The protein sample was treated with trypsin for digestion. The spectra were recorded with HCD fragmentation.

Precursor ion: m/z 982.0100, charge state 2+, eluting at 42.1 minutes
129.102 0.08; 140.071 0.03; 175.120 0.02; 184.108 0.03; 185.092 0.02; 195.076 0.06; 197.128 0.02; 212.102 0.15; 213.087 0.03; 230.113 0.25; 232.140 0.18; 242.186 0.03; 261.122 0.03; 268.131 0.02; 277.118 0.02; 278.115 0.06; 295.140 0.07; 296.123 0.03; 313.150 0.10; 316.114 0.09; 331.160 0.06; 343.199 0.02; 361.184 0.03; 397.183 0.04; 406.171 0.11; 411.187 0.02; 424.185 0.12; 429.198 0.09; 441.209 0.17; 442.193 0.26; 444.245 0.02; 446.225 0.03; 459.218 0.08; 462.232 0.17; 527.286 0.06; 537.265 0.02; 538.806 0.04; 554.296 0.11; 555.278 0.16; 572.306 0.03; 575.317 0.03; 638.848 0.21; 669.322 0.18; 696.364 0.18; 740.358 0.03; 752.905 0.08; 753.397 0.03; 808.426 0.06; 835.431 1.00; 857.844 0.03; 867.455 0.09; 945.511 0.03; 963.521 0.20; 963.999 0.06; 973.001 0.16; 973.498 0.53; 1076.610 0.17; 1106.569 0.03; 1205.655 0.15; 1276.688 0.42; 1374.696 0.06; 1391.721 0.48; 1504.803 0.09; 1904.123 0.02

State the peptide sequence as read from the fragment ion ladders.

The uncharged mass of the precursor at m/z 982.0100 (2+) is 1962.005 Da.

y series, read from the C-terminus, starting from water plus a proton (19.018):
y1 175.120: +156.102 = R
y2 232.140: +57.020 = G
y3 361.184: +129.044 = E
y4 462.232: +101.048 = T
y5 575.317: +113.085 = L/I
y7 835.431: +260.114 = possibly L/I + M(+15.99), or P + Y
y8 963.521: +128.090 = K
y9 1076.610: +113.089 = L/I
y10 1205.655: +129.045 = E
y11 1276.688: +71.033 = A
y12 1391.721: +115.033 = a gap consistent with D
y13 1504.803: +113.082 = L/I
Whole peptide (MH+) minus the last y ion: 458.21 = an unassigned stretch

b ladder, starting at 1.007 for a proton, read from the N-terminus:
b2 230.113: +229.106 = possibly Q + T
b3 331.160: +101.047 = T
b4 459.218: +128.058 = Q
b5 572.306: +113.088 = L/I

Sequence with mass gaps: [229.106 Da]TQL[115.033 Da]AELK[260.114 Da]LTEGR. Read L as L or I.

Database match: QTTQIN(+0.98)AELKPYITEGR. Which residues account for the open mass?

229.106 Da is QT, whose residues add up to 229.106.
115.033 Da is N(+0.98), whose residues add up to 115.027.
260.114 Da is PY, whose residues add up to 260.116.
Peptide mass: 1962.006 Da (calculated).

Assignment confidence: near certain
Assignments: 175.120 -> y1, 232.140 -> y2, 361.184 -> y3, 462.232 -> y4, 575.317 -> y5, 835.431 -> y7, 963.521 -> y8, 1076.610 -> y9, 538.806 -> y9^2, 1205.655 -> y10, 1276.688 -> y11, 638.848 -> y11^2, 1391.721 -> y12, 696.364 -> y12^2, 1504.803 -> y13, 752.905 -> y13^2, 867.455 -> y15^2, 230.113 -> b2, 331.160 -> b3, 459.218 -> b4, 572.306 -> b5, 945.511 -> y8-H2O, 1374.696 -> y12-NH3, 808.426 -> y14-NH3^2, 212.102 -> b2-H2O, 213.087 -> b2-NH3, 313.150 -> b3-H2O, 441.209 -> b4-H2O, 442.193 -> b4-NH3, 554.296 -> b5-H2O, 555.278 -> b5-NH3, 669.322 -> b6-H2O, 740.358 -> b7-H2O, 973.001 -> prec-H2O^2, 973.498 -> prec-NH3^2, 242.186 -> internal-LK, 261.122 -> internal-PY, 316.114 -> internal-N(+0.98)AE, 343.199 -> internal-TQI, 429.198 -> internal-IN(+0.98)AE, 444.245 -> internal-TTQI